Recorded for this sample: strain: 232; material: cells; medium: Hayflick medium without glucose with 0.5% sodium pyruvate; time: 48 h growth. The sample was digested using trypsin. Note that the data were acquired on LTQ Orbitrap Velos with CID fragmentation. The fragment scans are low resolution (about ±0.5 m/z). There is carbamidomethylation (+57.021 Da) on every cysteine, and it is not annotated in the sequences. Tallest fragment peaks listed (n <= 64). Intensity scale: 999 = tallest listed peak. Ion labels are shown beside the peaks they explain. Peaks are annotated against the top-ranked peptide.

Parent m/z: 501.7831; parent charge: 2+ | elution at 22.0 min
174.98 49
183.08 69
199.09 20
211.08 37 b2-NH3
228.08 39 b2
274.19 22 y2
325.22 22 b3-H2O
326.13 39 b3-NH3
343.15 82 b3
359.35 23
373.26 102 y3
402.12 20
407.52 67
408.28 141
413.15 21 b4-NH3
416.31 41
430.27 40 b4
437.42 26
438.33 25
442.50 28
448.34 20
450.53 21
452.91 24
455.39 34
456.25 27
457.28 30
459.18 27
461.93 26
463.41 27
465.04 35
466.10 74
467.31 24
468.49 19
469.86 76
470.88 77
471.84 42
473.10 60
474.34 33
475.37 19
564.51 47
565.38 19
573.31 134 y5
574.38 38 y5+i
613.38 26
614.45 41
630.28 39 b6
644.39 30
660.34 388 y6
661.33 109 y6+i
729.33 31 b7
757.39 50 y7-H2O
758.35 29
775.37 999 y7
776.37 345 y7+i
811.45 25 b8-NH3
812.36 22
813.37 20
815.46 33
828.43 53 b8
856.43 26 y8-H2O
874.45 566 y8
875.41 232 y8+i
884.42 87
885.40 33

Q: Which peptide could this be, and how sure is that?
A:
* KVDSAEVVR [0.99]

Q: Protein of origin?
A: DUF1410 domain-containing protein (mhp447, Q600K8, Mesomycoplasma hyopneumoniae), residues 2614 to 2622.

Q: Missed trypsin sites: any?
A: 1 missed: after K1.

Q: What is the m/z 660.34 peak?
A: The peak at m/z 660.34 is the ion y6, which here means the last 6 residues (SAEVVR), charge 1+.